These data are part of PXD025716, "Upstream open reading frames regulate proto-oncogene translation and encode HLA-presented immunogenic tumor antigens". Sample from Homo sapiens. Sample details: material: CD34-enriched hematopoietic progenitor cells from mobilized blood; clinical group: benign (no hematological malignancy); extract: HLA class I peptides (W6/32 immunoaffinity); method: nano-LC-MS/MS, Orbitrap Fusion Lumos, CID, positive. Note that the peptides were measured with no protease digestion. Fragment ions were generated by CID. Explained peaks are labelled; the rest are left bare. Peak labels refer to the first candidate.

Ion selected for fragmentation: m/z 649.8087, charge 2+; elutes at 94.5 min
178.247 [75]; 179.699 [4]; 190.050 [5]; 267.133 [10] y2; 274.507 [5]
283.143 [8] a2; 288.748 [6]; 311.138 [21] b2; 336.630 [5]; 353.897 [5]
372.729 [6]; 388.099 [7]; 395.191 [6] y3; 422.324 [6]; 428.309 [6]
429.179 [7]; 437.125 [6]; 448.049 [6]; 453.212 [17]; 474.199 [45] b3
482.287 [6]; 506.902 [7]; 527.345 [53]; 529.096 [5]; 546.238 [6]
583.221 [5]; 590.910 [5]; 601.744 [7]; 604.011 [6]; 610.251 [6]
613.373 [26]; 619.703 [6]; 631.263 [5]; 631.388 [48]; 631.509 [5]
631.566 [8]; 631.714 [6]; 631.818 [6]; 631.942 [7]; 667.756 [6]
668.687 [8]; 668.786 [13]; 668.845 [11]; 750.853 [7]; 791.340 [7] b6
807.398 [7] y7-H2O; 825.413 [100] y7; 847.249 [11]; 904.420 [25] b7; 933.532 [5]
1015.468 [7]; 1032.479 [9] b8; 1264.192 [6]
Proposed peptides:
  YFYPYGLQTF | 99%
Modifications: none
Chemical formula: C67H83N11O16
Intensity explained: 34%
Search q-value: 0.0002
Protein: SUN domain-containing protein 2 (SUN2, Q9UH99)
Position in protein: 232-241
Species: Homo sapiens
Measured neutral mass: 1297.603 Da